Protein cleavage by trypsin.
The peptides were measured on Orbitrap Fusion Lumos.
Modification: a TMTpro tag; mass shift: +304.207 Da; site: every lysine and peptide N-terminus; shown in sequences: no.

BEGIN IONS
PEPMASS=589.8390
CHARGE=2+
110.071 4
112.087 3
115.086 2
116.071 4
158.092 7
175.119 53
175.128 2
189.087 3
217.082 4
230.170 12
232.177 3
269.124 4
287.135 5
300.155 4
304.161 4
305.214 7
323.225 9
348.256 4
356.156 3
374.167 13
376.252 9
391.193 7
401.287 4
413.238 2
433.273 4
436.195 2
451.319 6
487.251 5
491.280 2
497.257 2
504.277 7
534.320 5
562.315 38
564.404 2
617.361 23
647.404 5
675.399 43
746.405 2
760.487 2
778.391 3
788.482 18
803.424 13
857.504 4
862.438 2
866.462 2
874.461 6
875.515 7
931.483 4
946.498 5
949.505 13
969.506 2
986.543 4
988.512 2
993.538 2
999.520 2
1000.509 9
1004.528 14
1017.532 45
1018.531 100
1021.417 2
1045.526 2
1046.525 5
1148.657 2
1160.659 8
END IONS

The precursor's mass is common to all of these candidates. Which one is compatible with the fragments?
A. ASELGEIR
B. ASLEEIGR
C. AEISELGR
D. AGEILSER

D

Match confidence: 0.99
Annotated peaks: 175.119: y1 | 304.161: y2 | 391.193: y3 | 504.277: y4 | 617.361: y5 | 746.405: y6 | 803.424: y7 | 376.252: b1 | 433.273: b2 | 562.315: b3 | 675.399: b4 | 788.482: b5 | 875.515: b6 | 158.092: y1-NH3 | 287.135: y2-NH3 | 374.167: y3-NH3 | 487.251: y4-NH3 | 857.504: b6-H2O | 986.543: b7-H2O | 348.256: a1 | 534.320: a3 | 647.404: a4 | 760.487: a5 | 189.087: internal-SE-CO | 217.082: internal-SE | 300.155: internal-GEI | 413.238: internal-GEIL | 112.087: immonium R-NH3 | 305.214: intact tag